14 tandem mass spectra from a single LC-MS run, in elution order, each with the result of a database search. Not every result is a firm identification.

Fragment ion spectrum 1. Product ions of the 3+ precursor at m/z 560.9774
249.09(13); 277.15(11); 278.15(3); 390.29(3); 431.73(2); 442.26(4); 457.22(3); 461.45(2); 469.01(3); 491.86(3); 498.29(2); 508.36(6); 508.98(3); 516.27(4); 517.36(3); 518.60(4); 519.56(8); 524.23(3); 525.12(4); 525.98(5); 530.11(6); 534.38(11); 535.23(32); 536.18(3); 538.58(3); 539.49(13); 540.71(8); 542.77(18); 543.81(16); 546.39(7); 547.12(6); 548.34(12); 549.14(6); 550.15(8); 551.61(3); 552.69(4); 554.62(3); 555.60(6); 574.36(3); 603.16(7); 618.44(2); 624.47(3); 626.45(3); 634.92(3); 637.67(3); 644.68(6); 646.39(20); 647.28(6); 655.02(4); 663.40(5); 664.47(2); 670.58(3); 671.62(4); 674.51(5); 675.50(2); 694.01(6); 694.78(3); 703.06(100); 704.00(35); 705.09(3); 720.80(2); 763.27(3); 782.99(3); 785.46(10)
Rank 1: YLLSAVLTGHRH[+57.0215]EK
Certainty: very low, 30%
Also possible: YLLSAVLTGH[+57.0215]RHEK (very low, 25%); YLLSAVLTGHRHE[+57.0215]K (very low, 15%)
Peak annotations for the leading candidate: 703.06 (y12++); 646.39 (y11++); 249.09 (a2); 548.34 (b5); 277.15 (b2); 390.29 (b3); 626.45 (y4)

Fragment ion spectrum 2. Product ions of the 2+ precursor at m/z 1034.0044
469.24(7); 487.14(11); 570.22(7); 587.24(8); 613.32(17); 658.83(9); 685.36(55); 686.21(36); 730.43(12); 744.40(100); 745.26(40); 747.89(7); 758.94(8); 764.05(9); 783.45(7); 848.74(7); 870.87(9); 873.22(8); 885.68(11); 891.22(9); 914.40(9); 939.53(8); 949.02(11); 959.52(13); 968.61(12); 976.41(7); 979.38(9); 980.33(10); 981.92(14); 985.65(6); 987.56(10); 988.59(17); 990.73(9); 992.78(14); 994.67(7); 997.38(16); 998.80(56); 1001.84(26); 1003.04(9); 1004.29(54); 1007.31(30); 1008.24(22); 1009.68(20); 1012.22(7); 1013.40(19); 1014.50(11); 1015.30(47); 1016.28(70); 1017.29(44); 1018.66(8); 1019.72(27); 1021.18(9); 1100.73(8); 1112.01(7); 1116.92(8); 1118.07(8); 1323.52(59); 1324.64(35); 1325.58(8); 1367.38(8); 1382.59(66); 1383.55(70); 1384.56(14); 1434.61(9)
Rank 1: unassigned

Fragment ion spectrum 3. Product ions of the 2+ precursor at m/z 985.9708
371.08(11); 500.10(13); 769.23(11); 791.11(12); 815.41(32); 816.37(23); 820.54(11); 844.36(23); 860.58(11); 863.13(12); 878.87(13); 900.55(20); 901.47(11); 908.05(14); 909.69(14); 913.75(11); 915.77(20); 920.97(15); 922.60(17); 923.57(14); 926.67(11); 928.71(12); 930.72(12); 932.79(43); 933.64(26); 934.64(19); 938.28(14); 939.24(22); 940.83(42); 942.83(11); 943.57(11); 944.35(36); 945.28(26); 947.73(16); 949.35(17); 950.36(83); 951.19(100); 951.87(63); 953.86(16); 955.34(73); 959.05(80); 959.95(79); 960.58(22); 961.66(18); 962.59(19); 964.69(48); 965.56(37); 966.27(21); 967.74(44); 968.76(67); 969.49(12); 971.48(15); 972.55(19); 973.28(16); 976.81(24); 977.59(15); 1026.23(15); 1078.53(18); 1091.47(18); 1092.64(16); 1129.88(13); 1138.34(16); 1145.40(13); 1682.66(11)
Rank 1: [+57.0215]-EGSYSISVLYGEEEVPR
Certainty: very low, 35%
Peak annotations: 815.41 (y7); 976.81 (precursor-H2O++); 1091.47 (y9); 1092.64 (y9 isotope); 500.10 (y4); 371.08 (y3)

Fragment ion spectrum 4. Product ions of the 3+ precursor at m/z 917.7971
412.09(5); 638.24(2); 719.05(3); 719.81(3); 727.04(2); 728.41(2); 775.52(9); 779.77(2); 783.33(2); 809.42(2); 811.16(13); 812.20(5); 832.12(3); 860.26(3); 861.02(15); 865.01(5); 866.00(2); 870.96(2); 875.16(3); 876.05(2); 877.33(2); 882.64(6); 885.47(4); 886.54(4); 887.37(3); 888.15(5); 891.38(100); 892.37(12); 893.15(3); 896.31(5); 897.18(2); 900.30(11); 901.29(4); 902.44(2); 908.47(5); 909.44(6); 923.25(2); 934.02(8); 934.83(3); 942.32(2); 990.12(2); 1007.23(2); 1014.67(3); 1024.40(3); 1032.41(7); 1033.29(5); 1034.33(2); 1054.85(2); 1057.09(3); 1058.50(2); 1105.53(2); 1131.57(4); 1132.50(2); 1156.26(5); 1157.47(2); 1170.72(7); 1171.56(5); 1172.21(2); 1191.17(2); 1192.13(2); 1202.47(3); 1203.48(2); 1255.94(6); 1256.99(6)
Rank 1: [+57.0215]-ALEATTEHIRQELAVFC[+57.0215]SPEPPAK
Certainty: moderate, 65%
Peak annotations: 811.16 (b14++); 775.52 (b13++); 934.02 (b16++); 1170.72 (b20++); 1032.41 (y9); 412.09 (y4); 1033.29 (y9 isotope); 865.01 (y15++); 885.47 (y8); 1131.57 (y10); 1202.47 (y11); 1203.48 (y11 isotope); 1132.50 (y10 isotope); 990.12 (y17++); 1191.17 (y21++)

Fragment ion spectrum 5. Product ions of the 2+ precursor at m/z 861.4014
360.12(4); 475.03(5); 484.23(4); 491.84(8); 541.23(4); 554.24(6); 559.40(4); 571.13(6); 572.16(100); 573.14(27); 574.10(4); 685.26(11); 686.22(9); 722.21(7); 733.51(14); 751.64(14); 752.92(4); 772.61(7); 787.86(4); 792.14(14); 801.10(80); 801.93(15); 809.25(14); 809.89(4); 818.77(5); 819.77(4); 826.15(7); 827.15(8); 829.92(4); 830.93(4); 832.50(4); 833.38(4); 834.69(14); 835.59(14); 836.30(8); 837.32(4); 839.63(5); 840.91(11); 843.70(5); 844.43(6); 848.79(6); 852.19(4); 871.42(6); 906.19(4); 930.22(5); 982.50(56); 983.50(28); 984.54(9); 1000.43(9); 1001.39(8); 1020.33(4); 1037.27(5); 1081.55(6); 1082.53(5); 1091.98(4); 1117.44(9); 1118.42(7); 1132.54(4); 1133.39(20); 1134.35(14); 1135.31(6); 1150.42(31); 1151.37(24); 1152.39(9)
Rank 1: NSNC[+57.0215]FVEWIPN[+0.9840]NVK
Certainty: very low, 30%
Also possible: NSNC[+57.0215]FVEWIPNN[+0.9840]VK (very low, 10%)
Peak annotations for the leading candidate: 572.16 (y5); 1150.42 (b9); 573.14 (y5 isotope); 1151.37 (b9 isotope); 1133.39 (b9-NH3); 1134.35 (b9-NH3 isotope); 685.26 (y6); 1000.43 (y8); 491.84 (y8-H2O++); 722.21 (b6); 554.24 (y5-H2O); 871.42 (y7); 1081.55 (y9-H2O); 475.03 (y4); 1037.27 (b8); 1020.33 (b8-NH3); 833.38 (b7-H2O); 1132.54 (b9-H2O); 360.12 (y3)

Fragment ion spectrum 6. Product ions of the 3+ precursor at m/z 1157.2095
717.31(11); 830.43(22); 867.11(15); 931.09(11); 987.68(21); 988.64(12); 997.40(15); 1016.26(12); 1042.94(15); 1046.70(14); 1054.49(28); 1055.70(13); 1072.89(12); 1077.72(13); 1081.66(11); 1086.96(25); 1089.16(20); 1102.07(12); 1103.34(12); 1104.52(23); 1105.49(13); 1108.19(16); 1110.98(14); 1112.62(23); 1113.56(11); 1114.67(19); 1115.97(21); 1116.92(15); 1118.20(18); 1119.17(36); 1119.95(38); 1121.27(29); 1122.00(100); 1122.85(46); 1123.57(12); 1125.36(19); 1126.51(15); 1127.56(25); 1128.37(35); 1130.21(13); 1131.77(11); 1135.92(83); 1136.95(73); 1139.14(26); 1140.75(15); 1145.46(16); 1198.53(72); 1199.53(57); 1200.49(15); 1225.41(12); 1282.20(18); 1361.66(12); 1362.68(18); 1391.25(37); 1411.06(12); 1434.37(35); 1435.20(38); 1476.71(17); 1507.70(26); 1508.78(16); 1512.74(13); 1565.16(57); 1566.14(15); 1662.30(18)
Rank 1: NPENFSGC[+57.0215]DFAQQIQKENYPSAILQAQAGDK isolated at M+1
Certainty: moderate, 70%
Also possible: NPENFSGC[+57.0215]DFAQQ[+0.9840]IQKENYPSAILQAQAGDK (very low, 5%); NPENFSGC[+57.0215]DFAQ[+0.9840]QIQKENYPSAILQAQAGDK (very low, 5%)
Peak annotations for the leading candidate: 1135.92 (b19++); 1198.53 (y12); 1565.16 (y28++); 1199.53 (y12 isotope); 1119.17 (y30+++); 1434.37 (y26++); 1054.49 (b18++); 1507.70 (y27++); 830.43 (y8); 987.68 (y18++); 1115.97 (y20++); 1282.20 (y23++); 867.11 (y16++); 1361.66 (y13); 931.09 (y17++); 717.31 (y7)

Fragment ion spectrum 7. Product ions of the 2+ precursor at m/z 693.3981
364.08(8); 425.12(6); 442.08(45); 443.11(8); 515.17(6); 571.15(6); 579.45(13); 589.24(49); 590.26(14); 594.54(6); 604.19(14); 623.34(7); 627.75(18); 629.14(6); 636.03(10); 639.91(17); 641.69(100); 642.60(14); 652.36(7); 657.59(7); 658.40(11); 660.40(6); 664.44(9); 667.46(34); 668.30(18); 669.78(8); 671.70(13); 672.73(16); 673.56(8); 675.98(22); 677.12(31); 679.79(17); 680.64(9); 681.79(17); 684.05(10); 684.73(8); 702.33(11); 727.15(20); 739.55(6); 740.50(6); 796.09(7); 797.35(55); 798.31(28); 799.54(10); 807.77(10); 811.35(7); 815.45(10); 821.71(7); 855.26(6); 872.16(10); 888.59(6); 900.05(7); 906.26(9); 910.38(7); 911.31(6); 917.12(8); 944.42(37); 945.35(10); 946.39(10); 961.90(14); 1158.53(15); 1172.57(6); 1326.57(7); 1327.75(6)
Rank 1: [+57.0215]-RFLDLLEPLGR
Certainty: very low, 35%
Peak annotations: 797.35 (y7); 589.24 (b4); 442.08 (y4); 944.42 (b7); 798.31 (y7 isotope); 590.26 (b4 isotope); 702.33 (b5); 815.45 (b6); 945.35 (b7 isotope); 443.11 (y4 isotope); 425.12 (y4-NH3); 1172.57 (y10)

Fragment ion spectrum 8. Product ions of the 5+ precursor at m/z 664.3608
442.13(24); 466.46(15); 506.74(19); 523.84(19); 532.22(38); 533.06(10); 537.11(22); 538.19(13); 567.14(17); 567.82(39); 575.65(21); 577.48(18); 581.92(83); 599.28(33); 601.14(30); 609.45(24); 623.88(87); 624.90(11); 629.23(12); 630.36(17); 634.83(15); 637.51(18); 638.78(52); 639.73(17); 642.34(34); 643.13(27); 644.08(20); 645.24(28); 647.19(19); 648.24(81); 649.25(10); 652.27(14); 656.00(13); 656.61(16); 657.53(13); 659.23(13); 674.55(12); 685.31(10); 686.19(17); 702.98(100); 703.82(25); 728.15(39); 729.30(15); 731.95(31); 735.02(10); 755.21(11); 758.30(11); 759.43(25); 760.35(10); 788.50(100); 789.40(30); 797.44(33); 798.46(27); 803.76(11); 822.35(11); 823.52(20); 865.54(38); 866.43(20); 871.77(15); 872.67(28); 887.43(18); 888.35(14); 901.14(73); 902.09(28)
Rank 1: KVADALANAAGHLDDLPGALSALSDLHAH[+57.0215]KLR
Certainty: very low, 15%
Also possible: KVADALANAAGHLDDLPGALSALSDLH[+57.0215]AHKLR (very low, 15%)
Peak annotations for the leading candidate: 788.50 (b16++); 581.92 (y16+++); 901.14 (b19++); 638.78 (b20+++); 865.54 (b18++); 731.95 (b15++); 601.14 (b19+++); 674.55 (b14++)

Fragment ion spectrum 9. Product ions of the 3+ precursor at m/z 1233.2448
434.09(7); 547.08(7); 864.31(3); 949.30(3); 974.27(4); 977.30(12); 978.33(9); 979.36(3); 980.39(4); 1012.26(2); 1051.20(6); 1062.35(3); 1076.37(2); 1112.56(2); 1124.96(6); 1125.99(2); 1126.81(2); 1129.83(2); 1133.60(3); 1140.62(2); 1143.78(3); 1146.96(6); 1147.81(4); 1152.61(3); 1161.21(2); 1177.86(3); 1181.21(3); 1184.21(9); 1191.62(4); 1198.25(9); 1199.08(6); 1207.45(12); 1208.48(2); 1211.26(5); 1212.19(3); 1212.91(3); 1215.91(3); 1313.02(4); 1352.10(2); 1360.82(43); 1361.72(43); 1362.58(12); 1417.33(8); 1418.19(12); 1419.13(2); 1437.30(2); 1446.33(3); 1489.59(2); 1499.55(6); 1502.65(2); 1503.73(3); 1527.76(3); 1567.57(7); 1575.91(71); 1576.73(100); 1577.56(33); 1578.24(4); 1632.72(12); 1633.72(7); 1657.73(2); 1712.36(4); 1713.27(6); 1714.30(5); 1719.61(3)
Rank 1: C[+57.0215]LC[+57.0215]LPGYIPSDKPNYC[+57.0215]TPLNSALNLDKESDLE isolated at M+1
Certainty: low, 40%
Also possible: C[+57.0215]LC[+57.0215]LPGYIPSDKPN[+0.9840]YC[+57.0215]TPLNSALNLDKESDLE (very low, 30%)
Peak annotations for the leading candidate: 1575.91 (y28++); 1360.82 (y24++); 1632.72 (y29++); 977.30 (b8); 1184.21 (b31+++); 1417.33 (y25++); 434.09 (b3); 547.08 (b4); 1146.96 (y20++); 1211.26 (y21++); 1712.36 (y30++); 1062.35 (y9); 864.31 (b7); 1657.73 (y15)

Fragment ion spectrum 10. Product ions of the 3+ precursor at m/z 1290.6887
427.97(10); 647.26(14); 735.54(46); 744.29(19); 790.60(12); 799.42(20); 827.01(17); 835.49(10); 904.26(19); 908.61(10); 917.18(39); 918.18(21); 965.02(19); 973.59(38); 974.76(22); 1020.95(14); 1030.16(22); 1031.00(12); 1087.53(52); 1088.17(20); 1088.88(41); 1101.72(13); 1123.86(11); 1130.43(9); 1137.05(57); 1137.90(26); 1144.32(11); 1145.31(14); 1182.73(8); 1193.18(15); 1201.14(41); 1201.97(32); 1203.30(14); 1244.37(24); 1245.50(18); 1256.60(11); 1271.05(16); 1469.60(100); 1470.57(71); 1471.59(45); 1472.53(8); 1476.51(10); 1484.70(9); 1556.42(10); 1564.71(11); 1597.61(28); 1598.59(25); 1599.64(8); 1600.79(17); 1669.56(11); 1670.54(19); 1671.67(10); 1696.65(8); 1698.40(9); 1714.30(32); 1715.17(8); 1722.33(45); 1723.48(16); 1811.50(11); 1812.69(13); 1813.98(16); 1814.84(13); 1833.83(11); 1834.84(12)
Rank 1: LLIH[+57.0215]IPGQSQPSDLLYILDVQPQGGLLC[+57.0215]STQPSPK
Certainty: very low, 35%
Also possible: [+57.0215]-LLIHIPGQSQPSDLLYILDVQPQGGLLC[+57.0215]STQPSPK (very low, 20%)
Peak annotations for the leading candidate: 1469.60 (y14); 1470.57 (y14 isotope); 1137.05 (b20++); 1087.53 (b19++); 735.54 (y14++); 1722.33 (b31++); 1201.14 (b21++); 917.18 (b16++); 973.59 (b17++); 1597.61 (y15); 1598.59 (y15 isotope); 1244.37 (y12); 1030.16 (b18++); 799.42 (y15++); 904.26 (y8); 744.29 (y7 or b6); 1245.50 (y12 isotope); 1813.98 (b33++); 647.26 (b5); 1020.95 (b18-H2O++); 1144.32 (b10); 427.97 (y4); 835.49 (b15++); 1130.43 (y10); 1696.65 (y16)

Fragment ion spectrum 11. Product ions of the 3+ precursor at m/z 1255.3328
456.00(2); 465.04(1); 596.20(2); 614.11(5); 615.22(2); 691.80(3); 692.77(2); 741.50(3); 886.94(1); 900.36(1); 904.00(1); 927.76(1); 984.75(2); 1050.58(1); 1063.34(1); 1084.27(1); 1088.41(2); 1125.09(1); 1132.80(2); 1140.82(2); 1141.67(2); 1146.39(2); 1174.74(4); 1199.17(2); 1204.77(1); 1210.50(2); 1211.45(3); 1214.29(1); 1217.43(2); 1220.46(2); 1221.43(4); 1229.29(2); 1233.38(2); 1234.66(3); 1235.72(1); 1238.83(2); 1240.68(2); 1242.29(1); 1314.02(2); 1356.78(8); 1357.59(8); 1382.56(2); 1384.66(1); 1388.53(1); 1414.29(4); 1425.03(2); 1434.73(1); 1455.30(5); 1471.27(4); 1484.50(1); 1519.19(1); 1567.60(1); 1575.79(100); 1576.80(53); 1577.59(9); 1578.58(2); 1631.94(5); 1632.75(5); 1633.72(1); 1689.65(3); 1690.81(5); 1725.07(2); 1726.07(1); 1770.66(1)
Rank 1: VGSAADIPINISETDLSLLTATVVPPSGREEPC[+57.0215]LLK isolated at M+1
Certainty: low, 40%
Peak annotations: 1575.79 (y29++); 1356.78 (y25++); 1631.94 (y30++); 1689.65 (y31++); 691.80 (y12++); 1140.82 (y21++); 1088.41 (y30+++); 1382.56 (y12)

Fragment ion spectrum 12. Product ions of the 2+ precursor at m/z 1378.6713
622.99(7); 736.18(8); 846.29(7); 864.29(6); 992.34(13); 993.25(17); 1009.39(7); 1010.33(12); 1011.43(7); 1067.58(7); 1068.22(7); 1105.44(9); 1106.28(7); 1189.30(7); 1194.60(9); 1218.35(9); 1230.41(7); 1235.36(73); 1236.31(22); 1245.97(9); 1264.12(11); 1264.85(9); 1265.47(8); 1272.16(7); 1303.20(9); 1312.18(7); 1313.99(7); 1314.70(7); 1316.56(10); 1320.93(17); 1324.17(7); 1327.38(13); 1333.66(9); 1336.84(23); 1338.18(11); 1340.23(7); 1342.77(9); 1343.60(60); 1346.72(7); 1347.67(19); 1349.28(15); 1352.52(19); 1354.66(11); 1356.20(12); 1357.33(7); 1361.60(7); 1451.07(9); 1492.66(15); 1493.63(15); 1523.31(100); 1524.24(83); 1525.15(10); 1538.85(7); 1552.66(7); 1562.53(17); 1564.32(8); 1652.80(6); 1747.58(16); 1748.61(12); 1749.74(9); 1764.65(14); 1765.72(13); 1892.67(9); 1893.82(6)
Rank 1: QNLLQAAGNVGQASGELLQQIGESDTD
Certainty: high, 90%
Calculated monoisotopic mass: 2755.3260 Da
Matched intensity: 23%
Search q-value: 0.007
Termini: one end was not made by the enzyme
Residues whose order the peaks leave open: Q1-V10, G11-Q12, G22-D27
Peak annotations: 1352.52 (b14); 1347.67 (y12); 1562.53 (y15); 1747.58 (y17); 1764.65 (b18); 992.34 (y9 or b10-NH3); 1765.72 (b18 isotope); 1748.61 (y17 isotope); 1194.60 (b12); 1892.67 (b19); 1105.44 (y10); 1218.35 (y11); 736.18 (y7); 1265.47 (b13); 846.29 (y8-H2O); 1009.39 (b10); 622.99 (y6); 1106.28 (y10 isotope); 864.29 (y8); 1893.82 (b19 isotope)

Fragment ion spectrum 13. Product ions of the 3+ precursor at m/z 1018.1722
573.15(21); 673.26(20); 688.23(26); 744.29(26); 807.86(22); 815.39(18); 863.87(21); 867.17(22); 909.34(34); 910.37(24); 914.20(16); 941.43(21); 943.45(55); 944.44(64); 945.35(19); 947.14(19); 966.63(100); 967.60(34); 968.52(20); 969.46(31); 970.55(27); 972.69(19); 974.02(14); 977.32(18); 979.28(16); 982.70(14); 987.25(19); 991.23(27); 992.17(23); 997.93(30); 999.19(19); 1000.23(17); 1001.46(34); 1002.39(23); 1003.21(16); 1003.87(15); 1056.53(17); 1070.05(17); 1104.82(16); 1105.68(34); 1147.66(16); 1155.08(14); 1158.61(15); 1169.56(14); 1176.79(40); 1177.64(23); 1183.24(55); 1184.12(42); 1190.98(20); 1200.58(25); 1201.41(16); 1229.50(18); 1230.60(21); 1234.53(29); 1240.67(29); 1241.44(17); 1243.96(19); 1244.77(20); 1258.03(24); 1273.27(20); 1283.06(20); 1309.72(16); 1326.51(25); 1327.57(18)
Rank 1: GTEWVDPEDPTVIAEN[+0.9840]ELLGAAAAIEAAAK
Certainty: moderate, 75%
Peak annotations: 943.45 (y11); 1183.24 (y24++); 1240.67 (y25++); 688.23 (b6); 744.29 (y8); 1326.51 (b12); 863.87 (y18++); 573.15 (b5); 673.26 (y7); 999.19 (b18++); 1327.57 (b12 isotope); 815.39 (y9); 1070.05 (y22++); 1056.53 (y12); 914.20 (b8); 1169.56 (y13); 1155.08 (b22++)

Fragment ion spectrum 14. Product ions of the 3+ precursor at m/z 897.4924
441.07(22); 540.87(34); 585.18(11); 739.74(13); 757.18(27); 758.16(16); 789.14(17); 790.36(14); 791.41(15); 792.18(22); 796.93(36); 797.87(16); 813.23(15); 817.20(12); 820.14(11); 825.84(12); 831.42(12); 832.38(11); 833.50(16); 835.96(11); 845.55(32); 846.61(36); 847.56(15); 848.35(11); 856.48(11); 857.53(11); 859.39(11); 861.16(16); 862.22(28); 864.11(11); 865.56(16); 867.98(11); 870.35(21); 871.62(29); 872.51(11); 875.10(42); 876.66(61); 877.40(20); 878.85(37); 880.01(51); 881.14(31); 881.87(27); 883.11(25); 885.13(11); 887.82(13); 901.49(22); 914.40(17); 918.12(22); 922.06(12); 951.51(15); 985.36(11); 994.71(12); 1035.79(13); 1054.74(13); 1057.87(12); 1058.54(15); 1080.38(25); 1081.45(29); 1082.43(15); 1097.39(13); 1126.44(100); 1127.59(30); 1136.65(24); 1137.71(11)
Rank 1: not identified

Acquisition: Proteolysis was carried out with trypsin. Tandem mass spectra were obtained by CID. Fragment masses are of low resolution, good to about 0.5 m/z.